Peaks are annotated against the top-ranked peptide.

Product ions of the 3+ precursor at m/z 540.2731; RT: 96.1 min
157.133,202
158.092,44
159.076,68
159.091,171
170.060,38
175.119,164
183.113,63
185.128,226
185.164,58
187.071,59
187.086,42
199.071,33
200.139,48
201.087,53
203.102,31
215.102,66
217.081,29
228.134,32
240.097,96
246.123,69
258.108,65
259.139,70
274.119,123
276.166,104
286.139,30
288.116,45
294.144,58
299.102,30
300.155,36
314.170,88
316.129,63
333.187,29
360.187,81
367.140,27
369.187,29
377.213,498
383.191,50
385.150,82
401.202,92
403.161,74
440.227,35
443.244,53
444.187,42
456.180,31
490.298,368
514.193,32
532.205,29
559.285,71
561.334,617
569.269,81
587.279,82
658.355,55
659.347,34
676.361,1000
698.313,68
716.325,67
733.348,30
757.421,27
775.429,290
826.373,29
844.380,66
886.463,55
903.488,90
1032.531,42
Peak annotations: y1 at 175.119; y2 at 276.166; y3 at 377.213; y4 at 490.298; y5 at 561.334; y6 at 676.361; y7 at 775.429; y8 at 903.488; y9 at 1032.531; b2 at 185.128; b3 at 314.170; b4 at 401.202; b5 at 587.279; b6 at 716.325; b7 at 844.380; y1-NH3 at 158.092; y2-NH3 at 259.139; y3-NH3 at 360.187; y6-H2O at 658.355; y7-H2O at 757.421; y8-NH3 at 886.463; y8-H2O++ at 443.244; b4-H2O at 383.191; b5-H2O at 569.269; b6-H2O at 698.313; b7-H2O at 826.373; a2 at 157.133; a5 at 559.285; DA-CO internal at 159.076; DA internal at 187.071; ES-H2O internal at 199.071; QV-CO internal at 200.139; AE internal at 201.087; TT internal at 203.102; VD internal at 215.102; ES internal at 217.081; QV internal at 228.134; EQ-H2O internal at 240.097; SW-CO internal at 246.123; EQ internal at 258.108; SW internal at 274.119; VDA internal at 286.139; AES internal at 288.116; DAL internal at 300.155; WE internal at 316.129; ESW-H2O internal at 385.150; ESW internal at 403.161; WEQ internal at 444.187; ESWE internal at 532.205; W immonium at 159.091
Match: LAESWEQVDALTTR
Match confidence: 99%
Monoisotopic mass: 1617.7999 Da
Precursor mass error: -1.5 ppm
Cleavages seen: 12 of 13
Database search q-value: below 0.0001
Protein's organism: Ruegeria pomeroyi
Precursor neutral mass: 1617.797 Da

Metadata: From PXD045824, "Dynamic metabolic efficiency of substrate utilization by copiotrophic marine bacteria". The study's record names Alteromonas macleodii and Ruegeria pomeroyi DSS-3. Enzyme used for proteolysis: trypsin. Instrument of acquisition: Orbitrap Fusion.